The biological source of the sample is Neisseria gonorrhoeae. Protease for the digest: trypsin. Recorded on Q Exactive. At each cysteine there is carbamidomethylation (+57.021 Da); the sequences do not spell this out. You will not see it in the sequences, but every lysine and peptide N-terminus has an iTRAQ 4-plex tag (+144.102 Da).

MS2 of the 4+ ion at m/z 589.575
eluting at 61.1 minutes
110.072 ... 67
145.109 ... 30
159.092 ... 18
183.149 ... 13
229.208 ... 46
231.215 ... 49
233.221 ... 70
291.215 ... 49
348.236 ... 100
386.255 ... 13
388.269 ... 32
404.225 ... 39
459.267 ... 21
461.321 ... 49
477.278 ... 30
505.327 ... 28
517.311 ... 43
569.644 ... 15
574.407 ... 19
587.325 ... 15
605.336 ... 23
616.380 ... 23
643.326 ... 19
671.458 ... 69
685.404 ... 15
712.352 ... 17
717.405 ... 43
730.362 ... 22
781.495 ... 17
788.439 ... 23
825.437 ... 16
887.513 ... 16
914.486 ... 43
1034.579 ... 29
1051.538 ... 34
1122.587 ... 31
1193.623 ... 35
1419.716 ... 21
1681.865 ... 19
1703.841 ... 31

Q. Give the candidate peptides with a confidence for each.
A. VHFDSLAHAAPEHQPLLGK
Posterior probability: 99%
Alternatives: none

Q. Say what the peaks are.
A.
immonium H	110.072
cleaved tag	145.109
y_1+	291.215
y_2+	348.236
y_3+	461.321
y_4+	574.407
b_4+	643.326
y_5+	671.458
b_5-H2O+	712.352
b_5+	730.362
b_6-H2O+	825.437
b_7+	914.486
b_8+	1051.538
b_9+	1122.587
b_10+	1193.623
b_12+	1419.716